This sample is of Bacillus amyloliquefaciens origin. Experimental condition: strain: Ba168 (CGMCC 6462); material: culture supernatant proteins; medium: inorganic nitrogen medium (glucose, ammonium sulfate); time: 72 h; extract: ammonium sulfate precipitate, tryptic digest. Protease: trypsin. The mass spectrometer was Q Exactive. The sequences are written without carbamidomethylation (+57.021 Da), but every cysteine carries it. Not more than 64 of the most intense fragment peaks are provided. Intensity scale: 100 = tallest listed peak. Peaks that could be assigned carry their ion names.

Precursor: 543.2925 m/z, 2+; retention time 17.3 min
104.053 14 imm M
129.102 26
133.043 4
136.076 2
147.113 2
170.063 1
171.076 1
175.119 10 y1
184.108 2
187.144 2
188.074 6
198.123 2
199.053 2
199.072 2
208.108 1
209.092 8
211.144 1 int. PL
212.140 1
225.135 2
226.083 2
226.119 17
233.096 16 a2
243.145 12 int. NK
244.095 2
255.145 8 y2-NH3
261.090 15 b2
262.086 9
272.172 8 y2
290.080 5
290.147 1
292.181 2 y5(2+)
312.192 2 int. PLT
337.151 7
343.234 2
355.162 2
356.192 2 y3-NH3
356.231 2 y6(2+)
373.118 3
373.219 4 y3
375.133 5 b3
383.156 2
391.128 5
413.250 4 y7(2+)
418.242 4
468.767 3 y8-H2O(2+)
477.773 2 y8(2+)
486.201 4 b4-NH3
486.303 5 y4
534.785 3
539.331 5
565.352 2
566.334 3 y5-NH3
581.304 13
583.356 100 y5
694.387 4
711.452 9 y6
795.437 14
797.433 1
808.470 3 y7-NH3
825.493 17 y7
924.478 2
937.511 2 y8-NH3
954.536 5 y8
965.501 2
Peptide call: MENKPLTPR
Est. probability: 99%
Runners-up: none close
Modifications: none; Calculated monoisotopic mass: 1084.5699 Da; Mass error: +0.5 ppm; Matched intensity: 59%; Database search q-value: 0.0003; From protein: ATP-dependent protease ATPase subunit HslU (hslU, A0AAP4DIQ0)
Another precursor seems to contribute: CETIYKDR/2 at m/z 542.76, with b2 290.080, y2 290.147, b3 391.128, y3 418.242, y4 581.304, y5 694.387, y6 795.437, y7 924.478